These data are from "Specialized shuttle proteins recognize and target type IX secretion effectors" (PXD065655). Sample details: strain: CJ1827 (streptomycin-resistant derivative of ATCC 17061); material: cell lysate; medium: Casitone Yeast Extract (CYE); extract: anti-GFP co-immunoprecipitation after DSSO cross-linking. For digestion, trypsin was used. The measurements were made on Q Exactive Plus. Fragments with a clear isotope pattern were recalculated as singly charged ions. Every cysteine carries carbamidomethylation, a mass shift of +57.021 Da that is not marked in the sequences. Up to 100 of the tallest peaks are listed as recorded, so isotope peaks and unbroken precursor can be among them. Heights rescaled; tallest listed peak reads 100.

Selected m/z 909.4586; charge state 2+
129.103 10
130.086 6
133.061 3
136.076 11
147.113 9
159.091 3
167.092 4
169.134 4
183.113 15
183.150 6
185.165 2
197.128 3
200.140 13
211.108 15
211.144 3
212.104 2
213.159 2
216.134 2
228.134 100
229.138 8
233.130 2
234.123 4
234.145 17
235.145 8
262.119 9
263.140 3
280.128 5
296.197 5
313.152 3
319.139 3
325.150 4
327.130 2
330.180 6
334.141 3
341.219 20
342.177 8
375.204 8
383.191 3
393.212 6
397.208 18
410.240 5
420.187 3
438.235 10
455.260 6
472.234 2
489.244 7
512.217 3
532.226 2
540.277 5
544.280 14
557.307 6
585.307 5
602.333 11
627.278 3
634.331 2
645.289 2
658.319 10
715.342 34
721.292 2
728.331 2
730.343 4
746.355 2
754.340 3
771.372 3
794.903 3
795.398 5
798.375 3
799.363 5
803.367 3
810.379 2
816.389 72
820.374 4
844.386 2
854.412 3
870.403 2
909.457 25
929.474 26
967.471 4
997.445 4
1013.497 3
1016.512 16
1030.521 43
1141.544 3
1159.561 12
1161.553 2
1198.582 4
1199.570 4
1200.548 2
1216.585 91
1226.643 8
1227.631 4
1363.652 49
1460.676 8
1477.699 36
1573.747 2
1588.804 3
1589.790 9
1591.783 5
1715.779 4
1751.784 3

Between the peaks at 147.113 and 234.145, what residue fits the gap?
With a residue mass of 87.032, serine (S) matches the gap of 87.032.

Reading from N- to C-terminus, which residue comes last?
Residue: lysine (K).

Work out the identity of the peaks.
147.113 = y1, 234.145 = y2, 397.208 = y3, 544.280 = y4, 658.319 = y5, 715.342 = y6, 816.389 = y7, 929.474 = y8, 1030.521 = y9, 1159.561 = y10, 1216.585 = y11, 1363.652 = y12, 1477.699 = y13, 228.134 = b2, 341.219 = b3, 455.260 = b4, 602.333 = b5, 129.103 = y1-H2O, 130.086 = y1-NH3, 216.134 = y2-H2O, 798.375 = y7-H2O, 799.363 = y7-NH3, 1013.497 = y9-NH3, 1141.544 = y10-H2O, 1198.582 = y11-H2O, 1460.676 = y13-NH3, 730.343 = y13-H2O²⁺, 1573.747 = y14-NH3, 211.108 = b2-NH3, 438.235 = b4-NH3, 585.307 = b5-NH3, 771.372 = b7-NH3, 200.140 = a2, 909.457 = precursor²⁺, 234.123 = internal-NF-CO, 262.119 = internal-NF, 319.139 = internal-NFG, 334.141 = internal-FGE, 342.177 = internal-NLN, 375.204 = internal-LNF, 420.187 = internal-TGNF, 489.244 = internal-NLNF, 512.217 = internal-NFYS, 136.076 = Imm-Y, 229.138 = b2 13C

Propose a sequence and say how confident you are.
{"LNLNFGETITGNFYSK": "99%"}

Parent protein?
Carboxypeptidase regulatory-like domain-containing protein (SAMN05444388_104406, A0A1M5N398), residues 123 to 138.

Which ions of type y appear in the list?
y1, y2, y3, y4, y5, y6, y7, y8, y9, y10, y11, y12 and y13.

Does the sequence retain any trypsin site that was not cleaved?
The peptide contains none.

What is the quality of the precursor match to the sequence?
The error is +1.7 ppm, given a calculated m/z of 909.4571.